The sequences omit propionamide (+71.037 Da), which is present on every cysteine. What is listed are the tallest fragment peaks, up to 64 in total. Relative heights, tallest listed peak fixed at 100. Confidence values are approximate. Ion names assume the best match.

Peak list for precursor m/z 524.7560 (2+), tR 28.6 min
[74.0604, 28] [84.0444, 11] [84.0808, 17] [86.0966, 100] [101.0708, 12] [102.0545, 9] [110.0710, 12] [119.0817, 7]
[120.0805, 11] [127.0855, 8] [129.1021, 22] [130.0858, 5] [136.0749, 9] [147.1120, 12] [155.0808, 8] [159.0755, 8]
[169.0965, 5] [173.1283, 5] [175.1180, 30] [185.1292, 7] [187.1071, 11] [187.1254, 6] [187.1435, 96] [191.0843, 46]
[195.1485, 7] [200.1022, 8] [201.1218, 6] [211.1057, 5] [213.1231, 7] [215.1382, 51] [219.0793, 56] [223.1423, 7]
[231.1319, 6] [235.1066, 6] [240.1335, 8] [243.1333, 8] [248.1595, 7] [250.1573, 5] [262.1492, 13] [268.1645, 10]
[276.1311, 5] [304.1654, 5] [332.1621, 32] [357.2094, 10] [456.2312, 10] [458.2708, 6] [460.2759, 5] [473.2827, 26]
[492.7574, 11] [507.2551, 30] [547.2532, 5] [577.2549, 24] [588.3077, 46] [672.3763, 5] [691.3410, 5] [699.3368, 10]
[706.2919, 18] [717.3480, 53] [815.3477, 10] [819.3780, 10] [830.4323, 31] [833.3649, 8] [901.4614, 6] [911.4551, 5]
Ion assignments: 175.1180 y1+; 262.1492 y2+; 456.2312 y4+; 717.3480 y6+; 830.4323 y7+; 219.0793 b2+; 332.1621 b3+; 699.3368 y6-H2O+; 191.0843 a2+; 304.1654 a3+; 86.0966 immonium L/I; 110.0710 immonium H; 120.0805 immonium F
Candidate: MSLNFHGSR (prob. 0.90)
Molecular formula: C44H69N15O13S; Theoretical neutral mass: 1047.4920 Da; Precursor mass error: +5.2 ppm; Explained intensity: 38%; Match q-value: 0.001; Source protein: Interleukin-6 receptor subunit alpha (IL6R, A0AAA9RUS8); Location: 1-9; Protein's organism: Bos taurus; Precursor neutral mass: 1047.497 Da

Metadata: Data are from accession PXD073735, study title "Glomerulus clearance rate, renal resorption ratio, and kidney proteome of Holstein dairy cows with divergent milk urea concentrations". The origin of the sample is Bos taurus. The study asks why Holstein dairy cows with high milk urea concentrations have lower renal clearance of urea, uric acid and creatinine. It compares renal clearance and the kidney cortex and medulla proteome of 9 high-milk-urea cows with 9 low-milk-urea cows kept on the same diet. Conditions of this sample: strain: German Holstein; material: kidney cortex and medulla; medium: total mixed ration, 15% crude protein. The proteins had been digested by trypsin. The experiment used Q Exactive HF as its mass spectrometer.